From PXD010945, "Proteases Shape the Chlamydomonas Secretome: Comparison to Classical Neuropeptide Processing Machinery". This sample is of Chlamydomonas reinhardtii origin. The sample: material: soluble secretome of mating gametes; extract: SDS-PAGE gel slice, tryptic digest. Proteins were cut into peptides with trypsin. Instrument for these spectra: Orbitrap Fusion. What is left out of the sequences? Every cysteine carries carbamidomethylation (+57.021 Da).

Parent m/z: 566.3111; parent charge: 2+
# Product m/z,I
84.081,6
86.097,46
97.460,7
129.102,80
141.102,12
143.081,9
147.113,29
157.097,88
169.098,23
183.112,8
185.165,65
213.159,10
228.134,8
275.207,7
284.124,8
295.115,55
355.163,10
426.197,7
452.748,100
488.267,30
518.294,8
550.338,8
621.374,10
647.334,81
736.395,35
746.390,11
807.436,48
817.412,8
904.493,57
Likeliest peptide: GVAPADAAGFKK
Match confidence: firm
Close rivals: none in contention
Formula: C51H82N14O15 | Precursor mass error: -0.7 ppm | Explained intensity: 66% | Bond coverage: 8 of 11 | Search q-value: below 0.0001 | Order not shown by the fragments: G1-V2, A8-F10
Annotation:
ion	m/z
y1 +K	147.113
y2 +K	275.207
y5 +AGF	550.338
y6 +A	621.374
y7 +D	736.395
y8 +A	807.436
y9 +P	904.493
y9++	452.748
y10++ +A	488.267
b2 +GV	157.097
b3 +A	228.134
a2	129.102
AP-CO internal	141.102
AA internal	143.081
AP internal	169.098
PAD internal	284.124
APAD internal	355.163
PADAA internal	426.197
Imm-K-NH3	84.081